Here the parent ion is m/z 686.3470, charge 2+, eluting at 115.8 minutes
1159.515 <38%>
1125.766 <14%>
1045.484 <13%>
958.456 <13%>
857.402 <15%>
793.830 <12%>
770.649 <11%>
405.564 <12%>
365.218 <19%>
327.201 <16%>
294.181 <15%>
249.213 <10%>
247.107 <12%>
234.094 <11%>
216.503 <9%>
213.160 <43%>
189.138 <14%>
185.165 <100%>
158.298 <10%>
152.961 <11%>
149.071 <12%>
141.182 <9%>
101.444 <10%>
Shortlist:
1. LVNSTDDYVAFK (confidence 99%)
Modifications: none
Chemical formula: C62H94N14O21
Monoisotopic mass: 1370.6718 Da
Precursor mass error: +5.6 ppm
Protein: MSP domain-containing protein (LOC112276294, A0A2K1IFK4)
Taxon: Physcomitrium patens
Assigned peaks: 294.181: y2, 365.218: y3, 857.402: y7, 958.456: y8, 1045.484: y9, 213.160: b2, 327.201: b3, 185.165: a2

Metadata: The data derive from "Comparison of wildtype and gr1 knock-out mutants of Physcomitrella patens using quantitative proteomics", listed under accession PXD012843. Sample origin: Physcomitrium patens. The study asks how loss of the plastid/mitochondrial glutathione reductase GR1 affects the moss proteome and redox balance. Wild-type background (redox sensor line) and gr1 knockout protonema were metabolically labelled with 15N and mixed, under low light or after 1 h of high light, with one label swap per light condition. 15N metabolic labelling of protonema, mill homogenisation, SDS extraction, FASP tryptic digestion; nanoLC C18 50 cm gradient on Q Exactive Plus, positive mode, top-12 HCD data-dependent acquisition. The sample: material: protonema; treatment: low light; mixed genotypes: wild type background (plastid roGFP2 sensor line) and gr1 knockout. For digestion, trypsin was used. The peptide ions were fragmented by HCD.